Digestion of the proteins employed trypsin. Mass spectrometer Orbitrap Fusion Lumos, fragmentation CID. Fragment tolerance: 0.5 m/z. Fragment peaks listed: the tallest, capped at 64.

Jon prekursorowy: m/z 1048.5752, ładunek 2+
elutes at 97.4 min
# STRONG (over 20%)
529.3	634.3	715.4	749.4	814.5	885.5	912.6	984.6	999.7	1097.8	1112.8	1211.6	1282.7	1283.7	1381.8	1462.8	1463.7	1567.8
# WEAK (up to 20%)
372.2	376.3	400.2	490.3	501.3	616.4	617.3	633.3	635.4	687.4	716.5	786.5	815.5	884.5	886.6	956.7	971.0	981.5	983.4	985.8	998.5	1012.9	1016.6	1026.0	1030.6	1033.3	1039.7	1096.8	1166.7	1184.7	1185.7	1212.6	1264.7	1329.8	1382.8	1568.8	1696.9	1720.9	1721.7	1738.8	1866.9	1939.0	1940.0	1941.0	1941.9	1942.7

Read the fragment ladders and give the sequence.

For the precursor at m/z 1048.5752 in charge state 2+, the neutral mass is 2095.136 Da.

y fragments, read from the C-terminus, starting with one water and one proton (19.018):
y1 376.3: +357.3 = K(+229.16)
y2 490.3: +114.0 = N
y4 634.3: +144.0 = maybe G + S; order not shown
y5 749.4: +115.1 = D
y6 912.6: +163.2 = Y
y7 999.7: +87.1 = S
y8 1112.8: +113.1 = L/I
y9 1211.6: +98.8 = V
y10 1282.7: +71.1 = A
y11 1381.8: +99.1 = V
y12 1567.8: +186.0 = W
y13 1696.9: +129.1 = E
Step from the final y ion to the whole peptide (MH+): 399.2 = maybe A + V, or G + L/I, after taking off the terminal +229.16; order not shown

Here is the b series, read from the N-terminus and starting from a proton (1.007):
b2 400.2: +399.2 = maybe A + V, or G + L/I, after taking off the terminal +229.16; order not shown
b3 529.3: +129.1 = E
b4 715.4: +186.1 = W
b5 814.5: +99.1 = V
b6 885.5: +71.0 = A
b7 984.6: +99.1 = V
b8 1097.8: +113.2 = L/I
b9 1184.7: +86.9 = S
b11 1462.8: +278.1 = maybe D + Y, or F + M, or M + M(+15.99); order not shown
b? 1720.9: +258.1 = perhaps E + E
Beyond the last b ion, up to the whole peptide (MH+, less water): 357.2 = K(+229.16)

Result: [399.2]EWVAVLSYD[144.0]NK[+229.1629], incomplete where a mass is shown. I and L are not distinguished.

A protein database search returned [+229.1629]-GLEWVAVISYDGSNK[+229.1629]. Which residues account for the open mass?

Gap 399.2 -> [+229.1629]-GL (399.268)
Gap 144.0 -> GS (144.053)
Total: 2095.136 Da calculated, 2095.136 Da from the precursor.

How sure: near certain, 99%
Annotation: 376.3 = y1 +K[+229.1629], 490.3 = y2 +N, 634.3 = y4 +GS, 749.4 = y5 +D, 912.6 = y6 +Y, 999.7 = y7 +S, 1112.8 = y8 +I, 1211.6 = y9 +V, 1282.7 = y10 +A, 1381.8 = y11 +V, 1567.8 = y12 +W, 1696.9 = y13 +E, 400.2 = b2 +[+229.1629]-GL, 529.3 = b3 +E, 715.4 = b4 +W, 814.5 = b5 +V, 885.5 = b6 +A, 984.6 = b7 +V, 1097.8 = b8 +I, 1184.7 = b9 +S, 1462.8 = b11 +YD, 1720.9 = b14 +GSN, 616.4 = y4-H2O, 617.3 = y4-NH3, 981.5 = y7-H2O, 1264.7 = y10-H2O, 1166.7 = b9-H2O, 1329.8 = b10-H2O, 372.2 = a2, 501.3 = a3, 687.4 = a4, 786.5 = a5, 1039.7 = p-H2O^2, 635.4 = y4+i, 716.5 = b4+i, 815.5 = b5+i, 886.6 = b6+i, 985.8 = b7+i, 1185.7 = b9+i, 1212.6 = y9+i, 1283.7 = y10+i, 1382.8 = y11+i, 1463.7 = b11+i, 1568.8 = y12+i, 1721.7 = b14+i